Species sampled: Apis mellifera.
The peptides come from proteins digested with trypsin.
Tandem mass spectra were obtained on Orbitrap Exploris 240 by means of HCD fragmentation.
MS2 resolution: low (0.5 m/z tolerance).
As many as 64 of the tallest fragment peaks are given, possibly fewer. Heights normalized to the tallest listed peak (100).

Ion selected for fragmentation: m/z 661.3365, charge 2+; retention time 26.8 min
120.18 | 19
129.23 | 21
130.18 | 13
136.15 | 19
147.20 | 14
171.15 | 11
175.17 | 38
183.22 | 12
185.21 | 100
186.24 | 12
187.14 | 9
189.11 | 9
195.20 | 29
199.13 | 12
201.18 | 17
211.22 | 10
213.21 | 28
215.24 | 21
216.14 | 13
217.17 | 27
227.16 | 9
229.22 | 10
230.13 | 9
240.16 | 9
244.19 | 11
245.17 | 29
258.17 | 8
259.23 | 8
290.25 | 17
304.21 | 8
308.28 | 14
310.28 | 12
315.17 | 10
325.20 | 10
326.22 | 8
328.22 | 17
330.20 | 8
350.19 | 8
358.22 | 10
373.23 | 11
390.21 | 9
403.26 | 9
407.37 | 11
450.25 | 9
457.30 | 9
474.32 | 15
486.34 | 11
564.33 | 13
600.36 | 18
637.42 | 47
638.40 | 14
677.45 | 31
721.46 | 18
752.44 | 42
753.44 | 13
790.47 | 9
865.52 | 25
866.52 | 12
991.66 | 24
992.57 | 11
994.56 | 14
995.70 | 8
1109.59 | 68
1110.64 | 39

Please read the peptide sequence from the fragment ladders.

The precursor's neutral mass is 1320.658 Da, given m/z 661.3365 and charge 2+.

y series, C-terminal residue first, counted from water plus a proton (19.018):
y1 175.17: +156.15 = R
y2 304.21: +129.04 = E
y3 403.26: +99.05 = V
y4 474.32: +71.06 = A
y5 637.42: +163.10 = Y
y6 752.44: +115.02 = D
y7 865.52: +113.08 = L/I
y8 994.56: +129.04 = E
y9 1109.59: +115.03 = D
From: last y ion; to: whole peptide (MH+); difference: 212.08 = maybe D + P, or L/I + V; order not shown

b-ion series, N-terminus onward, starting at 1.007 (a proton):
b2 213.21: +212.20 = maybe D + P, or L/I + V; order not shown
b3 328.22: +115.01 = D
b4 457.30: +129.08 = E

Result: {212.20}DELDYAVER, incomplete where a mass is shown. Read L as L or I.

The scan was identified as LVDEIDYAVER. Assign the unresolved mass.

LV accounts for the 212.20 gap (calc. 212.152).
The peptide's calculated mass is 1320.656 Da.

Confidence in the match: 99%
Fragment matches:
Imm-Y: 136.15
y1: 175.17
a2: 185.21
b2-H2O: 195.20
b2: 213.21
y2: 304.21
b3-H2O: 310.28
b3: 328.22
y3: 403.26
b4: 457.30
y4: 474.32
y5: 637.42
y5 isotope: 638.40
y6: 752.44
y6 isotope: 753.44
y7: 865.52
y7 isotope: 866.52
y8: 994.56
y8 isotope: 995.70
y9: 1109.59
y9 isotope: 1110.64